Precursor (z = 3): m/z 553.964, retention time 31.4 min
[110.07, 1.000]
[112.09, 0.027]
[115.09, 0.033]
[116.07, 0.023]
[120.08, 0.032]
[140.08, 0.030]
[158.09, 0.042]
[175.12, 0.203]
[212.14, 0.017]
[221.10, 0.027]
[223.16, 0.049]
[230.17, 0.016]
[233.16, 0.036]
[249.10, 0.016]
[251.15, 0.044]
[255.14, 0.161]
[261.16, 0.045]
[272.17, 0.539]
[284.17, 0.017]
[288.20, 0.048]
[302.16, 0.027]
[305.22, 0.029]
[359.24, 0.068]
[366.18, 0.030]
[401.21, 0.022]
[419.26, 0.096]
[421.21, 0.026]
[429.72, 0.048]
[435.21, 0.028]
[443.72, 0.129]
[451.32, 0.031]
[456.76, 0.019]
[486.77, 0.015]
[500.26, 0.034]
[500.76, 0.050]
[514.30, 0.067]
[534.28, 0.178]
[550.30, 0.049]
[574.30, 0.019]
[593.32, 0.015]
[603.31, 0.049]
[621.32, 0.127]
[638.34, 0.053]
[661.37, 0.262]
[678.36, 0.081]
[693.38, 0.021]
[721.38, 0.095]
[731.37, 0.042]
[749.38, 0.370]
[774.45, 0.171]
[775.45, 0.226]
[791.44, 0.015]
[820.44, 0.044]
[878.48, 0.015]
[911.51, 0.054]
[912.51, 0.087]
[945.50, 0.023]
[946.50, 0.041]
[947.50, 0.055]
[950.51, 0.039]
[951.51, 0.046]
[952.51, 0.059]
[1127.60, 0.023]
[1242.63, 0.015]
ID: [TMTpro]-NDSQHLFIEPR
ID confidence: confident, 99%
Modified residues: a TMTpro tag on the N-terminus; Monoisotopic mass: 1658.8701 Da; Bonds covered: 10 of 10; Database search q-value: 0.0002; Source protein: Gem-associated protein 5 (GEMIN5, Q8TEQ6); Residues: 142-152; Organism: Homo sapiens; Observed mass: 1658.870 Da; Stretches of unproven order: none
Fragment assignments: 110.07 [immonium H] | 272.17 [y2] | 749.38 [b4] | 661.37 [y5] | 175.12 [y1] | 534.28 [b2] | 774.45 [y6] | 255.14 [y2-NH3] | 443.72 [b5(2+)] | 621.32 [b3] | 419.26 [b1] | 721.38 [a4] | 514.30 [y4] | 911.51 [y7] | 223.16 [HL-CO internal] | 603.31 [b3-H2O] | 261.16 [LF internal] | 251.15 [HL internal] | 731.37 [b4-H2O] | 158.09 [y1-NH3] | 233.16 [LF-CO internal] | 500.26 [b6(2+)] | 120.08 [immonium F] | 305.22 [whole tag] | 435.21 [b5-NH3(2+)] | 112.09 [immonium R-NH3] | 401.21 [y3] | 1242.63 [b8-NH3] | 593.32 [a3]

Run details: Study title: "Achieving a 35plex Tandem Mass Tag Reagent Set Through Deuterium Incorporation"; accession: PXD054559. Organism of origin: Homo sapiens. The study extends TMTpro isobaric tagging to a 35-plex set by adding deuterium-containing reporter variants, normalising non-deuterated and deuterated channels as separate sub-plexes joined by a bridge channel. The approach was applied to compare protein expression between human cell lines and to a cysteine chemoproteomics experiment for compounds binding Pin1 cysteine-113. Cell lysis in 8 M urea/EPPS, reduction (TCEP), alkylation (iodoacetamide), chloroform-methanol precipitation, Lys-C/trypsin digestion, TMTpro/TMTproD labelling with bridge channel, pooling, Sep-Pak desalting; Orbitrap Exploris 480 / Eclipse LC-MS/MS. Sample conditions: material: cells. Digestion of the proteins employed trypsin. Frag. method: HCD.